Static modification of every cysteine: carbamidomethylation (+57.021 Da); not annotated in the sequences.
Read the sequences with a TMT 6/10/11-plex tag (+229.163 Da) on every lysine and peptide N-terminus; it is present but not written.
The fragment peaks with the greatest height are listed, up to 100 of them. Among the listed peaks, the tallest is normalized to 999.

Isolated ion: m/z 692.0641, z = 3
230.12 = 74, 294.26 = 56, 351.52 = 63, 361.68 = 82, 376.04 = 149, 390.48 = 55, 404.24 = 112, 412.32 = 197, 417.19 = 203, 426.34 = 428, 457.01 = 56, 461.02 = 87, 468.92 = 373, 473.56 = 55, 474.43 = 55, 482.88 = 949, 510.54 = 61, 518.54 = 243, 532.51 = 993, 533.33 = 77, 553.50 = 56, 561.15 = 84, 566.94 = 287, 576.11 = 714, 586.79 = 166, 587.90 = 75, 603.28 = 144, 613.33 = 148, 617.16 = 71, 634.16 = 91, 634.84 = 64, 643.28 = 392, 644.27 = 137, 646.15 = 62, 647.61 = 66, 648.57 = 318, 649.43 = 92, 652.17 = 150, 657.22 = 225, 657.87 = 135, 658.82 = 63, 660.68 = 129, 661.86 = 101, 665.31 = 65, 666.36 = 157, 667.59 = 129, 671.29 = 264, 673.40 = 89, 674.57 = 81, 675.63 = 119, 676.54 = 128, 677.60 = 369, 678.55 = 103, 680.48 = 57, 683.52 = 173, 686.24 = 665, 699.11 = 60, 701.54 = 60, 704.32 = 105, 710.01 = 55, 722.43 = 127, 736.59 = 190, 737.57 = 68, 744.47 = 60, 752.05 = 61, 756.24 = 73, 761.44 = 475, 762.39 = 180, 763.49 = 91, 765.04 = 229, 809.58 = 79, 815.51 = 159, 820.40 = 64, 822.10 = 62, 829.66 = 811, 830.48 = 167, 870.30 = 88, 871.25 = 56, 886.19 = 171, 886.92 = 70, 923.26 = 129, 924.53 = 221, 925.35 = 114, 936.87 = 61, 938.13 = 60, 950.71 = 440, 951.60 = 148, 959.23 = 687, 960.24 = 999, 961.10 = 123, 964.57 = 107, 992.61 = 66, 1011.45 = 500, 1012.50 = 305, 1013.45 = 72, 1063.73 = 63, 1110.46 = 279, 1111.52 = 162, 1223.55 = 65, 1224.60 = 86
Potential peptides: {"KYTLVSYGTGELER": "99%"}
Mods: only the fixed ones; Molecular formula: C88[13C]8H154N20[15N]2O28; Theoretical neutral mass: 2073.1512 Da; Intensity explained: 46%; Bonds covered: 13 of 13; From protein: Synaptopodin-2 (SYNPO2, Q9UMS6); Residues: 406-419; Precursor neutral mass: 2073.170 Da; Stretches of unproven order: none
Fragment matches: {"y3": 417.19, "y5": 603.28, "y6": 704.32, "y7": 761.44, "y8": 924.53, "y9": 1011.45, "y10": 1110.46, "y11": 1223.55, "b1(2+)": 294.26, "b2(2+)": 376.04, "b3(2+)": 426.34, "b4": 964.57, "b4(2+)": 482.88, "b5": 1063.73, "b5(2+)": 532.51, "b6(2+)": 576.11, "b7(2+)": 657.87, "b9(2+)": 736.59, "b10(2+)": 765.04, "b11(2+)": 829.66, "b12(2+)": 886.19, "b13(2+)": 950.71, "b7-H2O(2+)": 648.57, "a2": 722.43, "y7 M+1": 762.39, "y8 M+1": 925.35, "y9 M+1": 1012.50, "y10 M+1": 1111.52}

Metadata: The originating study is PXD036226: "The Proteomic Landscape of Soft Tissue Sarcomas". The sample was prepared from Homo sapiens. Peptides were produced with trypsin as the protease. Fragmentation was carried out by CID, with Orbitrap Fusion Lumos as the instrument. Fragments were measured at unit resolution, so match them within 0.5 m/z.